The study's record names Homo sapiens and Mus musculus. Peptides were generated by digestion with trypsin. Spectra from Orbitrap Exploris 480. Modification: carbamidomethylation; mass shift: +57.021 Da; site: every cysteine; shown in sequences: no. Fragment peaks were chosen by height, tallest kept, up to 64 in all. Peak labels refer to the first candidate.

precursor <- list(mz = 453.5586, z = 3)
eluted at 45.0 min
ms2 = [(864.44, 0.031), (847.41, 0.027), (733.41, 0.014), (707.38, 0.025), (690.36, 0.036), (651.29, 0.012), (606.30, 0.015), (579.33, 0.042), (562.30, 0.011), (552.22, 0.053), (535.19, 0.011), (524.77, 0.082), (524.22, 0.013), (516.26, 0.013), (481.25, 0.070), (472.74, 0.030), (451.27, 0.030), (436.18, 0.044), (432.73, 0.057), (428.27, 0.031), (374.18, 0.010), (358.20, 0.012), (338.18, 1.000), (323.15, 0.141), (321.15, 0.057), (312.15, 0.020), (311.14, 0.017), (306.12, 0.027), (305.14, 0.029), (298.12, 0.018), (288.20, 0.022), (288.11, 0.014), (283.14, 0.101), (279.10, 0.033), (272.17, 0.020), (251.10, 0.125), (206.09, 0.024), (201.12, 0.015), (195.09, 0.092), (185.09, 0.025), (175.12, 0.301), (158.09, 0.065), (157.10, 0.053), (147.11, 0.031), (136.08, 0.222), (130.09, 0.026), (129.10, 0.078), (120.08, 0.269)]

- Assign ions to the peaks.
  175.12 -> y1 +R, 272.17 -> y2 +P, 428.27 -> y3 +R, 864.44 -> y7, 432.73 -> y7++, 481.25 -> y8++ +P, 524.77 -> y9++ +S, 606.30 -> y10++ +Y, 311.14 -> b2 +FY, 158.09 -> y1-NH3, 847.41 -> y7-NH3, 472.74 -> y8-NH3++, 516.26 -> y9-NH3++, 283.14 -> a2, 120.08 -> immonium F, 136.08 -> immonium Y

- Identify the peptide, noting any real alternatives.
  1. FYSPPSHDRPR - 99%

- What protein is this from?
  Calcium homeostasis endoplasmic reticulum protein (CHERP, Q8IWX8, Homo sapiens), residues 693 to 703; number of other genes with the same peptide: 1.

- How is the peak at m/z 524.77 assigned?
  m/z 524.77 is assigned as y9++, that is, the last 9 residues (SPPSHDRPR), charge 2+.

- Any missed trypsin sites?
  None.